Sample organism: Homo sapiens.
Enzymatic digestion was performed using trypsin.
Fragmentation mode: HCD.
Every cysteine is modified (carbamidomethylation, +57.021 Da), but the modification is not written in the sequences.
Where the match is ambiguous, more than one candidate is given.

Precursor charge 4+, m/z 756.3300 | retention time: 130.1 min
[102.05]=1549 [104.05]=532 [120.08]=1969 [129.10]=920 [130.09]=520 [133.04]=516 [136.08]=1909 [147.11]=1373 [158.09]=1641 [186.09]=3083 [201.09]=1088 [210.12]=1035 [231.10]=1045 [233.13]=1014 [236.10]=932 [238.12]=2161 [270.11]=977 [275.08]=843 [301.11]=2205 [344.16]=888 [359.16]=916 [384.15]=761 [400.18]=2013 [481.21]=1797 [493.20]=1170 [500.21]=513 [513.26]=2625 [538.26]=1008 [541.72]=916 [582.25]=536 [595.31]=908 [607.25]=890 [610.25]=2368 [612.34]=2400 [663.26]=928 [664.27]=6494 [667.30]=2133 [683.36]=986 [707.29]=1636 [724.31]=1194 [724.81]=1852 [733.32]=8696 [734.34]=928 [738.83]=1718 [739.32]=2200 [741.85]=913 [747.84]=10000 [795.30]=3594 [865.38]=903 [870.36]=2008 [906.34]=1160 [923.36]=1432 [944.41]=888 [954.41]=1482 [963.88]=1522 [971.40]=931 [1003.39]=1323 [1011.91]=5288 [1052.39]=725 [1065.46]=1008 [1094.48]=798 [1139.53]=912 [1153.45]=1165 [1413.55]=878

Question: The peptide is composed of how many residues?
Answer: Residue count: 28.

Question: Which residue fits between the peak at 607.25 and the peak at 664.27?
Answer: The gap equals 57.02 and corresponds to glycine (G), which has a residue mass of 57.02.

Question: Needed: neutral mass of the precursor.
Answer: 3021.291 Da, the result of (m/z minus 1.00728) times 4.

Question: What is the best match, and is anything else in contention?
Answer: NADVLVAESTPPGNDEPYTEQMGNCGEK (prob. 0.99)

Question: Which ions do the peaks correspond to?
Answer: imm E 102.05 | imm M 104.05 | y1-H2O 129.10 | y1-NH3 130.09 | imm C(cam) 133.04 | imm Y 136.08 | y1 147.11 | a2 158.09 | b2 186.09 | int AE 201.09 | int TE 231.10 | int NC 275.08 | b3 301.11 | int TEQ 359.16 | int PGND 384.15 | b4 400.18 | int PPGND 481.21 | y4 493.20 | b5 513.26 | b6-NH3 595.31 | y5 607.25 | int PPGNDE 610.25 | b6 612.34 | y6 664.27 | b7 683.36 | y12²⁺ 707.29 | y7 795.30 | y8-NH3 906.34 | y8 923.36 | y18-NH3²⁺ 1003.39 | y18²⁺ 1011.91 | y10 1153.45 | y12 1413.55

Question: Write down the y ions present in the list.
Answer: y1, y4, y5, y6, y7, y8, y10, y12 and y18.

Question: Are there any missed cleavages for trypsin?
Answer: No, none.

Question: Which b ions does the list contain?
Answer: b2, b3, b4, b5, b6 and b7.

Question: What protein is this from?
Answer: Calcium-activated chloride channel regulator 1 (CLCA1, A8K7I4), residues 101 to 128.